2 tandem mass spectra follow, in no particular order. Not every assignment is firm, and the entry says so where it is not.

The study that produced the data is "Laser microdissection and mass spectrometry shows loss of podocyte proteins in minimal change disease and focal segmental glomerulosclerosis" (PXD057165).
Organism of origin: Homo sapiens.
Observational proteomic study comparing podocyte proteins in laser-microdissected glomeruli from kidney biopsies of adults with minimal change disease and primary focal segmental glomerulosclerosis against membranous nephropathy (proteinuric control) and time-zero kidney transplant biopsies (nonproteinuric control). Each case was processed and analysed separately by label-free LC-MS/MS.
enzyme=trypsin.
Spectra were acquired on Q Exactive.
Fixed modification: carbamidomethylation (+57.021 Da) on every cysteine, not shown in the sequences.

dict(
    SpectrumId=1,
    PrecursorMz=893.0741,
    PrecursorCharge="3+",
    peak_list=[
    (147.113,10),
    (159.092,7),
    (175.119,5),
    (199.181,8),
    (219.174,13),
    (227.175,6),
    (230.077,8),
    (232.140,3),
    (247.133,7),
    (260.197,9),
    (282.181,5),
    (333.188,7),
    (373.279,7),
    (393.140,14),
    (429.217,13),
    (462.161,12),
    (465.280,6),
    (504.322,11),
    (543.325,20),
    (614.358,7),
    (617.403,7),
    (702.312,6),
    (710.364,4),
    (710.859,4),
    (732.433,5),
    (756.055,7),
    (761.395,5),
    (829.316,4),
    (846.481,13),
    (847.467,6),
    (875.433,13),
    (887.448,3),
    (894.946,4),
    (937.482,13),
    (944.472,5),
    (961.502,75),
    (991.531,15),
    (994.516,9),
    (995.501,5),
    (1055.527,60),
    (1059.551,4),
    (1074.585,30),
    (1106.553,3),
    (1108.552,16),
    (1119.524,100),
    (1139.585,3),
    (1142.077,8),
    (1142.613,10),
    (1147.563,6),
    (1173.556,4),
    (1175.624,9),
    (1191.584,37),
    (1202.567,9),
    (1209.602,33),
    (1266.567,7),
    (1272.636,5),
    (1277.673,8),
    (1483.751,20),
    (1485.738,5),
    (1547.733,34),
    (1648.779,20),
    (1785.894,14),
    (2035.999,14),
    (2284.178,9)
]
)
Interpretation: NDYSYWLSTPALM(+31.99)PMNM(+15.99)APITGR (possible, 50%) / NDYSYWLSTPALMPM(+31.99)NM(+15.99)APITGR (unlikely, 25%) / NDYSYWLSTPALM(+15.99)PM(+31.99)NMAPITGR (unlikely, 15%)
Too few site-determining ions to place the modification firmly.
From protein: Collagen alpha-3(IV) chain (COL4A3, Q01955)
Observed mass: 2676.200 Da
Peak annotations (first sequence): y1 175.119, y2 232.140, y3 333.188, y5 543.325, y6 614.358, y7 761.395, y8 875.433, y11 1266.567, y14 1547.733, y15 1648.779, b2 230.077, b3 393.140, b6 829.316, y8-H2O²⁺ 429.217, y11-CH4SO 1202.567, b4-H2O 462.161, int PAL 282.181, immonium W 159.092

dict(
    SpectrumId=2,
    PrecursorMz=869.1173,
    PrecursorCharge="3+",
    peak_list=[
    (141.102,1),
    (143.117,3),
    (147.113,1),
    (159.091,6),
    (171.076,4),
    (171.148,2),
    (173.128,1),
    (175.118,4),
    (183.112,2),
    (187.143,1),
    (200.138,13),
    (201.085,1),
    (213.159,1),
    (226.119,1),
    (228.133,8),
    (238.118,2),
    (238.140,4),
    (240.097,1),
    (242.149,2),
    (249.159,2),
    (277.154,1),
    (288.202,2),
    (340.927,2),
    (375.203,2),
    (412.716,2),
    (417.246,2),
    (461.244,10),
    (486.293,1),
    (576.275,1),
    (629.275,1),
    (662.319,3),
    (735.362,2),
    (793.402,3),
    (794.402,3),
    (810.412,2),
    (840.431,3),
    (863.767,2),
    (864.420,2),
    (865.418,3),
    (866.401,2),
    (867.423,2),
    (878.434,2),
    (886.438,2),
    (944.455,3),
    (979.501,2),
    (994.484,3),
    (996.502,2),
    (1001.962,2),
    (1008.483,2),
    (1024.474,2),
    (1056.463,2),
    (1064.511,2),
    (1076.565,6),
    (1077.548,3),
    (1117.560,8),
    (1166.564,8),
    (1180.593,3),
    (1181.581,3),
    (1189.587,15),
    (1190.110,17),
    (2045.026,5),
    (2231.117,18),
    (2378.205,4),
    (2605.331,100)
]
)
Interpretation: no reliable match
Observed mass: 2604.330 Da